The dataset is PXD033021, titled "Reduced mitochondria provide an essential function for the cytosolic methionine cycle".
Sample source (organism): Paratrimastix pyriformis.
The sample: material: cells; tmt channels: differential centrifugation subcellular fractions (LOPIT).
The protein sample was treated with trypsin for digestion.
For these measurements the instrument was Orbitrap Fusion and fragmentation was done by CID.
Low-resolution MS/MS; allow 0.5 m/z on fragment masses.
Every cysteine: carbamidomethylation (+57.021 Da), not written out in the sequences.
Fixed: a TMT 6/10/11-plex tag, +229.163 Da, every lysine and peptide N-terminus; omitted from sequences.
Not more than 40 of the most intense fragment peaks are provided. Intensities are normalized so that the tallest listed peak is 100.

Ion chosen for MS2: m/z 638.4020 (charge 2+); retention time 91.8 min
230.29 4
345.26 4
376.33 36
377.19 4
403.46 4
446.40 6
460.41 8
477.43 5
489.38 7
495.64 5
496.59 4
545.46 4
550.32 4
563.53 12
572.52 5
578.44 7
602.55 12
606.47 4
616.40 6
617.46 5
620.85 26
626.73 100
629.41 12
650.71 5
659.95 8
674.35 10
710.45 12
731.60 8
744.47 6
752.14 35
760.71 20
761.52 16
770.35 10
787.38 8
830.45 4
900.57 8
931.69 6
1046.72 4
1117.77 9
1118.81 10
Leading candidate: DTVELIK [0.99]
Mods: only the fixed ones | Formula: C52[13C]8H104N10[15N]2O17 | Calculated monoisotopic mass: 1274.7851 Da | Bonds covered: 6 of 6 | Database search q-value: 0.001 | Protein: Myosin-2 heavy chain (PAPYR_185, A0ABQ8UV24) | Protein positions: 8003-8009 | Organism: Paratrimastix pyriformis | Neutral mass: 1274.789 Da
Ion assignments:
230.29 4 ?
345.26 4 b1
376.33 36 y1
377.19 4 y1 isotope
403.46 4 ?
446.40 6 b2
460.41 8 ?
477.43 5 ?
489.38 7 y2
495.64 5 ?
496.59 4 ?
545.46 4 b3
550.32 4 ?
563.53 12 ?
572.52 5 ?
578.44 7 ?
602.55 12 y3
606.47 4 ?
616.40 6 ?
617.46 5 ?
620.85 26 ?
626.73 100 ?
629.41 12 precursor-H2O 2+
650.71 5 ?
659.95 8 ?
674.35 10 b4
710.45 12 ?
731.60 8 y4
744.47 6 ?
752.14 35 ?
760.71 20 ?
761.52 16 ?
770.35 10 ?
787.38 8 b5
830.45 4 ?
900.57 8 b6
931.69 6 y6
1046.72 4 ?
1117.77 9 ?
1118.81 10 ?